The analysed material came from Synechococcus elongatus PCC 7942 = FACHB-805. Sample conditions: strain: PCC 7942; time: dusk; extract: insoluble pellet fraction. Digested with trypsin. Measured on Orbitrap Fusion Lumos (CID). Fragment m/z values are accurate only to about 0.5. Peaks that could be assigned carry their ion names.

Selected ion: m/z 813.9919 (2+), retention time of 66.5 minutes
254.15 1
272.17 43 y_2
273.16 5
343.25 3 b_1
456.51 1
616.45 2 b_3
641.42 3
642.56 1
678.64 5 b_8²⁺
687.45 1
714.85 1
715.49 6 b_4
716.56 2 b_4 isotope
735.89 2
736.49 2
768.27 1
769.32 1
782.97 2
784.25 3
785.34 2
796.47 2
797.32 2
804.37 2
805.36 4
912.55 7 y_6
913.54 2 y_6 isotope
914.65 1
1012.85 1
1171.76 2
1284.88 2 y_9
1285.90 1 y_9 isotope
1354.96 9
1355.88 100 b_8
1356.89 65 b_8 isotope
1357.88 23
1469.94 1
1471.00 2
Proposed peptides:
1. (+229.16)-LLC(+57.02)VPAK(+229.16)DPR: near certain
Modifications: a TMT 6/10/11-plex tag on the N-terminus, carbamidomethylation on C3 and a TMT 6/10/11-plex tag on K7
Molecular formula: C67[13C]8H129N17[15N]2O18S
Calculated monoisotopic mass: 1625.9693 Da
Precursor mass error: -0.0 ppm
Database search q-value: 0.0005
From protein: Inorganic pyrophosphatase (ppa, Q31NF6)
Organism: Synechococcus elongatus
Residues the ladder does not order: L2-C3, P5-D8, P9-R10